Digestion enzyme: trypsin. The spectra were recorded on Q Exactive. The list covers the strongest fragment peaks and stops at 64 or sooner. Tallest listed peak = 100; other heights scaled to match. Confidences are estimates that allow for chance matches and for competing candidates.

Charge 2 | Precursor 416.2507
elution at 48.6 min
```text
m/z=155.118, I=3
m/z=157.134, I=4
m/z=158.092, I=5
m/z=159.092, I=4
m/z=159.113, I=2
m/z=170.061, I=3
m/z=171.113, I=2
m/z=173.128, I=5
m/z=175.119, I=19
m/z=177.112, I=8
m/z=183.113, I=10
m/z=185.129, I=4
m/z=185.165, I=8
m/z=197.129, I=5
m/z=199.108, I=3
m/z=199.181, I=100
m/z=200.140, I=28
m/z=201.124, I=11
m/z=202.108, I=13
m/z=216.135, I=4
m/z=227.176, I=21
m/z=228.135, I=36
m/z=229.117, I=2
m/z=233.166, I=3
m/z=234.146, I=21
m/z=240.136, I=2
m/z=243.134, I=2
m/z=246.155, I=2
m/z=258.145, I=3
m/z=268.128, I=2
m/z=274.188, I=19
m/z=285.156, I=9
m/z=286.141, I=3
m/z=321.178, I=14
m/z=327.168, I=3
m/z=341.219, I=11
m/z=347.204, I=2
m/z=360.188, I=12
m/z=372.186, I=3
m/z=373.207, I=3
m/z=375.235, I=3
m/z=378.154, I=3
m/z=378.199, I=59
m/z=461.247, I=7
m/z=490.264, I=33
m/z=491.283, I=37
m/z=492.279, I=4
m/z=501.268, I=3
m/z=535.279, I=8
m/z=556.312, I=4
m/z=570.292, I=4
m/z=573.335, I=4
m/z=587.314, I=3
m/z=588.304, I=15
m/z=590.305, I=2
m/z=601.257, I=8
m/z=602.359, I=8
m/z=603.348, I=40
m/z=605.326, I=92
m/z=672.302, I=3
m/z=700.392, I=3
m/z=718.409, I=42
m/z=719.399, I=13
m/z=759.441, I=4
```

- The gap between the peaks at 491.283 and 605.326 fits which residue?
  The distance between the peaks is 114.043, which fits the residue mass of asparagine (N), 114.043.

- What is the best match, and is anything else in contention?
  LLNIGSSK
How sure: firm

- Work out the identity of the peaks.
  171.113 -> int IG; 199.181 -> a2; 216.135 -> y2-H2O; 227.176 -> b2; 234.146 -> y2; 240.136 -> int IGS-H2O; 258.145 -> int IGS; 285.156 -> int NIG; 321.178 -> y3; 341.219 -> b3; 360.188 -> y4-H2O; 372.186 -> int NIGS; 378.199 -> y4; 491.283 -> y5; 587.314 -> y6-H2O; 588.304 -> y6-NH3; 605.326 -> y6; 718.409 -> y7
Another precursor seems to contribute: AGVLSEVR, charge 2, m/z 415.74; its peaks: 175.119 -> y1; 228.135 -> b3; 274.188 -> y2; 490.264 -> y4; 603.348 -> y5; 759.441 -> y7